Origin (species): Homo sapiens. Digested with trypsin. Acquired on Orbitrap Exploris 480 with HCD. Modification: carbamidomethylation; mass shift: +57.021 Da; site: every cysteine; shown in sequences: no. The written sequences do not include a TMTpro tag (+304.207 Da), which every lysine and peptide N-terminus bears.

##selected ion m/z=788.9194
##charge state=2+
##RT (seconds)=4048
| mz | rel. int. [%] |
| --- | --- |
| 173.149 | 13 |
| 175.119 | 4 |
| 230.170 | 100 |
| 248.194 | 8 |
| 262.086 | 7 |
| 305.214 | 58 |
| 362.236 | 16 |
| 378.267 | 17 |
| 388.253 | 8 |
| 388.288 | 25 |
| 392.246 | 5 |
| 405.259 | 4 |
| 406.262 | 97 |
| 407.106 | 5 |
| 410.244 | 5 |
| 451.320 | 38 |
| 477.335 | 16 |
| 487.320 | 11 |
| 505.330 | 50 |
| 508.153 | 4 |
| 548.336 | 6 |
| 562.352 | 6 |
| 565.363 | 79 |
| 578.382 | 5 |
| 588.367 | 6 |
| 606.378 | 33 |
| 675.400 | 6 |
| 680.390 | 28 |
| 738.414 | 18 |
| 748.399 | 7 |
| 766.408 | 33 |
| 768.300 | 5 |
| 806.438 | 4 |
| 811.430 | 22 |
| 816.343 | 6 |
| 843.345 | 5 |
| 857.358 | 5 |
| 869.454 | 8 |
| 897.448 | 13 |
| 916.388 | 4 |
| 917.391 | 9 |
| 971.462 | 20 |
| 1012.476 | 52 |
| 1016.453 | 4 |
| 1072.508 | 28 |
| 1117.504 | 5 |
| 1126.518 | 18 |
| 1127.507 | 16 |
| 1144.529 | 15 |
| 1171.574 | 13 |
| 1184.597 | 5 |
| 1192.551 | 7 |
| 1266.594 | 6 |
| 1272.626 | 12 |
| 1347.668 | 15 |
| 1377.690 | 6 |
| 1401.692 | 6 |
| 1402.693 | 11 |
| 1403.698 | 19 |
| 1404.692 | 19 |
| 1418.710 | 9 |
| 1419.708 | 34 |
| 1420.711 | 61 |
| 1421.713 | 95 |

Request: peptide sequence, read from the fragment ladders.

Precursor m/z = 788.9194, charge = 2+, neutral mass = 1575.824 Da.

y series, reading in from the C-terminus, initial value water plus a proton (19.018):
y1 451.320: +432.302 = K(+304.21)
y2 565.363: +114.043 = N
y3 680.390: +115.027 = D
y4 811.430: +131.040 = M
y5 971.462: +160.032 = C(+57.02)
y6 1072.508: +101.046 = T
y7 1171.574: +99.066 = V
End of the y ladder to MH+: 405.26 = T with the terminal +304.21

b series from the N-terminal end, starting value H+ (1.007):
b1 406.262: +405.255 = T with the terminal +304.21
b2 505.330: +99.068 = V
b3 606.378: +101.048 = T
b4 766.408: +160.030 = C(+57.02)
b5 897.448: +131.040 = M
b6 1012.476: +115.028 = D
b7 1126.518: +114.042 = N
What remains between the final b ion and the whole peptide (MH+, less water)? 432.30 = K(+304.21)

Peptide: TVTCMDNK | calculated mass: 1575.825 Da.

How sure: secure, 99%
Matched peaks:
b1: 406.26
y2: 565.36
cleaved tag: 305.21
b6: 1012.48
b2: 505.33
y1: 451.32
b3: 606.38
b4: 766.41
y3: 680.39
y6: 1072.51
y4: 811.43
y5: 971.46
b7: 1126.52
a4: 738.41
a1: 378.27
a2: 477.34
b5: 897.45
y7: 1171.57
b2-H2O: 487.32
a5: 869.45
b4-H2O: 748.40
int. TC: 262.09
y2-NH3: 548.34
b3-H2O: 588.37
a3: 578.38
int. CMD: 407.11
int. TCMD: 508.15